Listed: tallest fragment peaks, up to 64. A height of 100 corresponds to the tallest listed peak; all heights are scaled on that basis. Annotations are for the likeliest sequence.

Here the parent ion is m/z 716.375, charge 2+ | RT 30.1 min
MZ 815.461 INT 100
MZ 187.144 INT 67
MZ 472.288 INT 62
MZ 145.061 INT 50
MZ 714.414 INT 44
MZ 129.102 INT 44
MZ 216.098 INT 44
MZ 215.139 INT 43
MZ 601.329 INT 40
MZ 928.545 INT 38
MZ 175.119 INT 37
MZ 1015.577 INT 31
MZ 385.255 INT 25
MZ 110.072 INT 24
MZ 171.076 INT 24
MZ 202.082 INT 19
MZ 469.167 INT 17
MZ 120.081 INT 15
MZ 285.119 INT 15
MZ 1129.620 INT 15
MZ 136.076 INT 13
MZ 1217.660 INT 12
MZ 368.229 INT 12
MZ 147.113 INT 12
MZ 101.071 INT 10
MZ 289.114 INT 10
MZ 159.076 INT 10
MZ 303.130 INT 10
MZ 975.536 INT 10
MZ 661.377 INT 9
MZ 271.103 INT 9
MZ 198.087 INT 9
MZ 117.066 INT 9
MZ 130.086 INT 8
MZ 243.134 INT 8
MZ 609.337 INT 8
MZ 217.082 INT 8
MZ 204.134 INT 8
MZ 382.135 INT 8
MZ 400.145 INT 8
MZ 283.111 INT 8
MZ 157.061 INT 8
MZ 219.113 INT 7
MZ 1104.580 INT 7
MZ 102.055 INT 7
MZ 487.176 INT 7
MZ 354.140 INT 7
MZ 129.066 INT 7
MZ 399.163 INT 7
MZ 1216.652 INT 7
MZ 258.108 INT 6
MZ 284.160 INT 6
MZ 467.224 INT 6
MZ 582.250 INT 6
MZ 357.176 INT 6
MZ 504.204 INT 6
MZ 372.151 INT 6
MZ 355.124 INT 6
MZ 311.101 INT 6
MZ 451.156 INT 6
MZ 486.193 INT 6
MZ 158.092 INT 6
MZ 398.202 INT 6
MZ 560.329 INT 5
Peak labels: 815.461 (y7), 187.144 (int LT-CO), 472.288 (y4), 145.061 (b2), 714.414 (y6), 216.098 (b3), 215.139 (int LT), 601.329 (y5), 928.545 (y8), 175.119 (y1), 1015.577 (y9), 385.255 (y3), 202.082 (int SN), 285.119 (b4-H2O), 1129.620 (y10), 368.229 (y3-NH3), 101.071 (int GA-CO), 289.114 (int SNS), 159.076 (int AS), 303.130 (b4), 271.103 (int SNS-H2O), 198.087 (b3-H2O), 117.066 (a2), 243.134 (int LE), 217.082 (int ES), 400.145 (b5-NH3), 102.055 (imm E), 487.176 (b6-NH3), 129.066 (int GA), 399.163 (b5-H2O), 1216.652 (y11), 504.204 (b6), 486.193 (b6-H2O), 158.092 (y1-NH3)
Best hit: SGASNSLTLESPLR 0.99
Chemical formula: C59H102N18O23; Theoretical neutral mass: 1430.7365 Da; Matched intensity: 71%; Backbone bonds with an ion: 11 of 13; Organism: Aliivibrio salmonicida; Precursor neutral mass: 1430.735 Da; Residues the ladder does not order: S1-G2, P12-L13

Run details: Sampled organism(s): Aliivibrio salmonicida LFI1238. The sample: strain: LFI1238; medium: minimal medium with 1% beta-chitin as sole carbon source; time: mid-exponential phase. Protein digestion was performed with trypsin. Instrument: Q Exactive; fragmentation: HCD.